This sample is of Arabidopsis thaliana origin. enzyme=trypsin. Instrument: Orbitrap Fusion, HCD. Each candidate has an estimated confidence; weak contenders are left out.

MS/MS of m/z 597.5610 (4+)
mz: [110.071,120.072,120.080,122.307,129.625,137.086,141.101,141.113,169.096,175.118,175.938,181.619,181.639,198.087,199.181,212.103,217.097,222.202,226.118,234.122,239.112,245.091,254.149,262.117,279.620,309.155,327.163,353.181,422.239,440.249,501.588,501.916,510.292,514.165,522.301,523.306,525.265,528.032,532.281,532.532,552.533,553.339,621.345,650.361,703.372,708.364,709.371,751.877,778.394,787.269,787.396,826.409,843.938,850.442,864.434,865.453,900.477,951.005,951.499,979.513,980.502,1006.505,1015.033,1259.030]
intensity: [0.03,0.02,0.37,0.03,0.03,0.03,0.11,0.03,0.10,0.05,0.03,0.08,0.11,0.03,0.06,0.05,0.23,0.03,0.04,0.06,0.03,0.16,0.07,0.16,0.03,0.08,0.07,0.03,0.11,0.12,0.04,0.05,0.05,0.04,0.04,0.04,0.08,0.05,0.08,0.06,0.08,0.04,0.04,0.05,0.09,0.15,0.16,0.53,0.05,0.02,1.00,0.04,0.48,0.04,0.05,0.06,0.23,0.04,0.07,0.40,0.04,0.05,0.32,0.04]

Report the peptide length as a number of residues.
21 residues long.

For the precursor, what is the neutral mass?
The m/z less the proton mass (1.00728), all multiplied by 4, is 2386.215 Da.

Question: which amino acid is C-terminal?
R (arginine).

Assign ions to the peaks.
y(1) +R 175.12
y(4) +FLW 621.35
y(7)++ +REI 510.29
y(11)++ 708.36
y(12)++ +S 751.88
y(12)+++ 501.59
y(13)++ +A 787.40
y(13)+++ 525.27
y(14)++ +I 843.94
y(15)++ +L 900.48
y(16)++ +T 951.01
y(17)++ +G 979.51
y(18)++ +A 1015.03
y(19)+++ +P 709.37
y(19)++++ 532.28
b(2) +FN 262.12
y(13)-H2O++ 778.39
b(2)-NH3 245.09
a(2) 234.12
internal PA-CO 141.10
internal PA 169.10
internal NP 212.10
internal PAG 226.12
internal PAGT 327.16
internal PAGTL 440.25
immonium H 110.07
immonium F 120.08
y(19)++++ isotope 532.53
y(16)++ isotope 951.50

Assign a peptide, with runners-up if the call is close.
FNPAGTLIASGSHDREIFLWR (prob. 0.99)